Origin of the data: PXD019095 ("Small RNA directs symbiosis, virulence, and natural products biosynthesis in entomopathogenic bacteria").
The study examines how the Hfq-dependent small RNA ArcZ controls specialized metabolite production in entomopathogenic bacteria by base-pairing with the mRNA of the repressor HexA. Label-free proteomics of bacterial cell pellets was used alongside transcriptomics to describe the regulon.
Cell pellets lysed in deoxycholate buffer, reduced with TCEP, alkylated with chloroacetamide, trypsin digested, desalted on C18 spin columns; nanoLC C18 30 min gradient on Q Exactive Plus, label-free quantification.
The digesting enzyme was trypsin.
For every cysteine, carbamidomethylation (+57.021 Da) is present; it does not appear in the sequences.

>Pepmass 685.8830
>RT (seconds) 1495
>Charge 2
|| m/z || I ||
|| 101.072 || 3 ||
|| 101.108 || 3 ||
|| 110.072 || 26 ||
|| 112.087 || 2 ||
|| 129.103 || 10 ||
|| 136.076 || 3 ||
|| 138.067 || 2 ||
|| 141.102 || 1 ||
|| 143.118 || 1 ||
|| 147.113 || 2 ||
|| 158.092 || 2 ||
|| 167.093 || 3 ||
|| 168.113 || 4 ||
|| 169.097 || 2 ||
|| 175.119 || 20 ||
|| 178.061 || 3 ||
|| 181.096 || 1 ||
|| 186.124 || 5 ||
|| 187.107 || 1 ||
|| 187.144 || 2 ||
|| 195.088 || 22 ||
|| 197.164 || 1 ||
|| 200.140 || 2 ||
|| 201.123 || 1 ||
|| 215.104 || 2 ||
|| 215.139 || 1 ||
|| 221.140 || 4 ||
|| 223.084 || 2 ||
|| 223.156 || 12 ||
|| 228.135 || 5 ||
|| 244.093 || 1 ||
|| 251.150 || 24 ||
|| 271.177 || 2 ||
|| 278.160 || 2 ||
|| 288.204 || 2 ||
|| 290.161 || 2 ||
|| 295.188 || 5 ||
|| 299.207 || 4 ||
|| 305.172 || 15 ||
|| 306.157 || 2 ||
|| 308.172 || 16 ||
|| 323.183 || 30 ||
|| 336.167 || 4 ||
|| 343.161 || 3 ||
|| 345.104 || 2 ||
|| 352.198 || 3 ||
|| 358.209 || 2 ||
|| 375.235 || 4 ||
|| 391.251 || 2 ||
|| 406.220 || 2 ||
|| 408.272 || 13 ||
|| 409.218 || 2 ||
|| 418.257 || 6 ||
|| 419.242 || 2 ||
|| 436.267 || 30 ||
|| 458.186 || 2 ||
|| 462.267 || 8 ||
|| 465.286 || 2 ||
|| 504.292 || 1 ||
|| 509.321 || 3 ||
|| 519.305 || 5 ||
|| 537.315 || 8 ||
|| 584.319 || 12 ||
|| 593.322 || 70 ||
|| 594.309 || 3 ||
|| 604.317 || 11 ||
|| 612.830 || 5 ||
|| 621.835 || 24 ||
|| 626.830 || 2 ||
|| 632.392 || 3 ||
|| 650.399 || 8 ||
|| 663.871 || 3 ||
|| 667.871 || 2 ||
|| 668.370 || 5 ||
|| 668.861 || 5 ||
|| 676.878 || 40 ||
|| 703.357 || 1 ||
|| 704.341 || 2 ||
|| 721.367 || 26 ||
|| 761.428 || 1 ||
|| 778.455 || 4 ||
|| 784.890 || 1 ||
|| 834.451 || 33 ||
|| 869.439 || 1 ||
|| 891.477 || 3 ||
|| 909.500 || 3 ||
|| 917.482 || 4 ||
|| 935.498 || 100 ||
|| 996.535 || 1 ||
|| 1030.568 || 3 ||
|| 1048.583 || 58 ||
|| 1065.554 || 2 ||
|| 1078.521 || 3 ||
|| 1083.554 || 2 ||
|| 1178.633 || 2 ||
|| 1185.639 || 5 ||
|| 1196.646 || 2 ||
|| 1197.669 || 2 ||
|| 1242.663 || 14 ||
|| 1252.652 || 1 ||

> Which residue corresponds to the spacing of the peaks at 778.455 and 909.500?
With a residue mass of 131.040, methionine (M) matches the gap of 131.045.

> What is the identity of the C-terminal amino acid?
Residue: arginine (R).

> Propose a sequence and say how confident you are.
KGHLTLQMSSLR (confidence 99%)

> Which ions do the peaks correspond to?
- 101.07: Q immonium
- 101.11: a_1
- 110.07: H immonium
- 112.09: R-NH3 immonium
- 158.09: y_1-NH3
- 167.09: int GH-CO
- 168.11: b_2-H2O
- 169.10: b_2-NH3
- 175.12: y_1
- 186.12: b_2
- 187.14: int LT-CO
- 195.09: int GH
- 201.12: int SL
- 215.14: int LT
- 223.16: int HL-CO
- 251.15: int HL
- 271.18: y_2-NH3
- 288.20: y_2
- 295.19: a_3
- 305.17: b_3-H2O
- 306.16: b_3-NH3
- 308.17: int GHL
- 323.18: b_3
- 352.20: int HLT
- 358.21: y_3-NH3
- 375.24: y_3
- 408.27: a_4
- 409.22: y_7-NH3++
- 418.26: b_4-H2O
- 419.24: b_4-NH3
- 436.27: b_4
- 462.27: y_4
- 465.29: int HLTL
- 509.32: a_5
- 519.31: b_5-H2O
- 537.32: b_5
- 584.32: y_10-H2O++
- 612.83: y_11-H2O++
- 621.84: y_11++
- 632.39: b_6-H2O
- 650.40: b_6
- 676.88: prec-H2O++
- 703.36: y_6-H2O
- 704.34: y_6-NH3
- 721.37: y_6
- 761.43: b_7-NH3
- 778.46: b_7
- 834.45: y_7
- 909.50: b_8
- 917.48: y_8-H2O
- 935.50: y_8
- 996.54: b_9
- 1030.57: y_9-H2O
- 1048.58: y_9
- 1065.55: b_10-H2O
- 1083.55: b_10
- 1178.63: b_11-H2O
- 1185.64: y_10
- 1196.65: b_11
- 1242.66: y_11

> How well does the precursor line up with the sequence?
The error is +1.1 ppm, given a calculated m/z of 685.8823.

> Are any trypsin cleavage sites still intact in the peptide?
The chain stayed uncut after K1, which makes 1.

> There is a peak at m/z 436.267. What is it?
m/z 436.267 represents b_4, namely the first 4 residues (KGHL), charge 1+.